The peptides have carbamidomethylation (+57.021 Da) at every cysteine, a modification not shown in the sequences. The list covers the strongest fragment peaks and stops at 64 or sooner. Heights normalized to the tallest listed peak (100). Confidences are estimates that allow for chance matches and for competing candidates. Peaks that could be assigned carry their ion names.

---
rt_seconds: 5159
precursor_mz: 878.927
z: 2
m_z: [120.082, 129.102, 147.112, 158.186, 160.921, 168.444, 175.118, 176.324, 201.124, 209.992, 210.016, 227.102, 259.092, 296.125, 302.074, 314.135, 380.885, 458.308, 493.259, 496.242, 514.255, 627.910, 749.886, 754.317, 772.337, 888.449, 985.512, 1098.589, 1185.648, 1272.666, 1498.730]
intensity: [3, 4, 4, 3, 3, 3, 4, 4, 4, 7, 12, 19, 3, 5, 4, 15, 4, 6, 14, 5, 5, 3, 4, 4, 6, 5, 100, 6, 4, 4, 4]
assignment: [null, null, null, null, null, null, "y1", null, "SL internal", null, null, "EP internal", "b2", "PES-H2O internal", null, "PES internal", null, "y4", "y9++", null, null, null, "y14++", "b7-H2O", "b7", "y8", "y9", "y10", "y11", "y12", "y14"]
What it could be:
1) EEPESSLPPSMDGLLR | near certain, 99%
Modifications: none | Cleavages seen: 8 of 15 | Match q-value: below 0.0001 | Precursor neutral mass: 1755.839 Da

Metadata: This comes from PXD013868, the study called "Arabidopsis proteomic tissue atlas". The sample material stems from Arabidopsis thaliana. Experimental condition: strain: Columbia-0; genotype: wild type. The proteins had been digested by trypsin. Instrument used: Q Exactive HF. Fragmentation used: HCD.